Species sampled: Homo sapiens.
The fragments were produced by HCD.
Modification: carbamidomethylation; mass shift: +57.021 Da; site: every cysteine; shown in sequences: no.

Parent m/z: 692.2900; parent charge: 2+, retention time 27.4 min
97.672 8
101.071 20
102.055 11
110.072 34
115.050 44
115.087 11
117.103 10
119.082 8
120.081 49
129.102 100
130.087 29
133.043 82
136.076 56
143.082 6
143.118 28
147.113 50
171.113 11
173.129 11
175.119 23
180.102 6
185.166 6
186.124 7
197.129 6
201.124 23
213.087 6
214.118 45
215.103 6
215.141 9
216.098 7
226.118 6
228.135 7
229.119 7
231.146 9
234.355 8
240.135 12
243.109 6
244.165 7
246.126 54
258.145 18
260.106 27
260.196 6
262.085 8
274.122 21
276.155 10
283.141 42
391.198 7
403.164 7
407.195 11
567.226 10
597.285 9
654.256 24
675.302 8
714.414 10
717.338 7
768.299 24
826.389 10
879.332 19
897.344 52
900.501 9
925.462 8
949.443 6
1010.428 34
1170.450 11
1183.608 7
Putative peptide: (carb)-AVCIENSCMEK (99%)
Modified residues: carbamylation on the N-terminus
Theoretical neutral mass: 1382.5629 Da
Precursor mass error: +1.9 ppm
From protein: Periostin (POSTN, Q15063)
Location: 465-475
Protein's organism: Homo sapiens
Residues the ladder does not order: none
Ion assignments: y1-H2O at 129.102, immonium C(cam) at 133.043, y7 at 897.344, y1 at 147.113, b2 at 214.118, b1 at 115.050, y8 at 1010.428, y1-NH3 at 130.087, y5 at 654.256, y6 at 768.299, y7-H2O at 879.332, y2-H2O at 258.145, immonium E at 102.055, y3 at 407.195, y9 at 1170.450, y2 at 276.155, y4 at 567.226, internal-CIE at 403.164, a2 at 186.124